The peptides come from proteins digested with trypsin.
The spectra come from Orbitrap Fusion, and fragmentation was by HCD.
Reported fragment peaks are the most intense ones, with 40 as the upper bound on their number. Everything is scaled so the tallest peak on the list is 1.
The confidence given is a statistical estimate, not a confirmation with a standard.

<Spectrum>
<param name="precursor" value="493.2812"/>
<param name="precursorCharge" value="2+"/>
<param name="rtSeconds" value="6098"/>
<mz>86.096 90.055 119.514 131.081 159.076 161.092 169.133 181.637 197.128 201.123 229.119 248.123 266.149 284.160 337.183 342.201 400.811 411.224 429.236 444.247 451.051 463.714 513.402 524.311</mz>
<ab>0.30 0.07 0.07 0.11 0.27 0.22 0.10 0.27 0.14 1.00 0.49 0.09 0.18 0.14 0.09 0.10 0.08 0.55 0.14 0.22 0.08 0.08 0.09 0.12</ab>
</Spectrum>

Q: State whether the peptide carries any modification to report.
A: No, nothing to report.

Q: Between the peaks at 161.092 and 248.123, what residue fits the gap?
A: Delta = 87.031; match: serine (S) (residue mass 87.032).

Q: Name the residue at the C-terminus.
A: The residue is alanine (A).

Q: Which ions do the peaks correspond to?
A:
* 90.06 = y1
* 161.09 = y2
* 248.12 = y3
* 444.25 = y5
* 229.12 = b2
* 342.20 = b3
* 429.24 = b4
* 411.22 = b4-H2O
* 524.31 = b5-H2O
* 201.12 = a2
* 131.08 = SA-CO internal
* 159.08 = SA internal
* 169.13 = PV-CO internal
* 197.13 = PV internal
* 266.15 = PVS-H2O internal
* 284.16 = PVS internal
* 86.10 = immonium L/I

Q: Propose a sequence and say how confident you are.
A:
1. DILSIPVSAA (99%)

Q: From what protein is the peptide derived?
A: Zinc finger BED domain-containing protein DAYSLEEPER (HAT, Q9M2N5), residues 630 to 639 (other genes whose proteins hold it: 2).

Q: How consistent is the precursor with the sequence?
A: Calculated m/z: 493.2819; error: -1.3 ppm.

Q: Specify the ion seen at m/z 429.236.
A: The m/z 429.236 peak is b4, meaning the first 4 residues (DILS), charge 1+.

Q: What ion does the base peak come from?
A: The identity of the m/z 201.123 peak is a2: the first 2 residues (DI), charge 1+, minus CO.